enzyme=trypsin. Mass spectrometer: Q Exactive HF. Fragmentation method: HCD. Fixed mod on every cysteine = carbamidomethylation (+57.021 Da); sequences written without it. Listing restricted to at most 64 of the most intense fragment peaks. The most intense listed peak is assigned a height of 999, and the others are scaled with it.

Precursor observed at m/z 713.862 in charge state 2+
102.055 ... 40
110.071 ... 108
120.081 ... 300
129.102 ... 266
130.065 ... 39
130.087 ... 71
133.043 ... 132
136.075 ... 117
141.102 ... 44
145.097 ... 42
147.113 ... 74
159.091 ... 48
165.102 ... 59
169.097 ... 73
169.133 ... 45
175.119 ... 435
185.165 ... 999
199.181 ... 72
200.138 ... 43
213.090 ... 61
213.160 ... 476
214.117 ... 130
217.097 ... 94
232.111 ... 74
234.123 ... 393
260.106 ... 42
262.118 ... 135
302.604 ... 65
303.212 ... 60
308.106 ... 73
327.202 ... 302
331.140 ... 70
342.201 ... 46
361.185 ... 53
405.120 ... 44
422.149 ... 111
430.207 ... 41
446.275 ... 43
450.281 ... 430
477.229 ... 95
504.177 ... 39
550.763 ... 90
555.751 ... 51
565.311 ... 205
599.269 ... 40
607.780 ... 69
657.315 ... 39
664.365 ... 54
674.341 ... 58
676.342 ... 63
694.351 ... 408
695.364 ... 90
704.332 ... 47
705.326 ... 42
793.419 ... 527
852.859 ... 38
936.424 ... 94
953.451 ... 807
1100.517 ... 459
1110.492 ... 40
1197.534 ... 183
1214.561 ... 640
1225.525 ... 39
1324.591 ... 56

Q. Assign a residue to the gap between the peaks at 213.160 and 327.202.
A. The gap amounts to 114.042; the matching residue is asparagine (N) at residue mass 114.043.

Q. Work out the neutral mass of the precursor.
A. 1425.709 Da, found by subtracting 1.00728 from the m/z and multiplying the difference by 2.

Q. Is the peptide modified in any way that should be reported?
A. No reportable modification.

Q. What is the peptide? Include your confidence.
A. LVNFCVEDFKR
Estimated confidence: high
Alternative assignments: none found

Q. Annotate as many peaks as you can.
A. 185.165 (a2+), 953.451 (y7+), 1214.561 (y9+), 793.419 (y6+), 213.160 (b2+), 1100.517 (y8+), 175.119 (y1+), 450.281 (y3+), 694.351 (y5+), 234.123 (internal NF-CO), 327.202 (b3+), 120.081 (immonium F), 565.311 (y4+), 1197.534 (y9-NH3+), 262.118 (internal NF), 133.043 (immonium C(cam)), 214.117 (internal VN), 422.149 (internal NFC), 477.229 (y7++), 936.424 (y7-NH3+), 550.763 (y8++), 232.111 (internal CV-CO), 308.106 (internal FC), 607.780 (y9++), 676.342 (y5-H2O+), 303.212 (y2+), 361.185 (internal VNF), 260.106 (internal CV), 599.269 (y9-NH3++), 102.055 (immonium E), 504.177 (internal CVED), 657.315 (y10++)

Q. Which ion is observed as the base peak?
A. Peak m/z 185.165 -> a2+: the first 2 residues (LV), charge 1+, minus CO.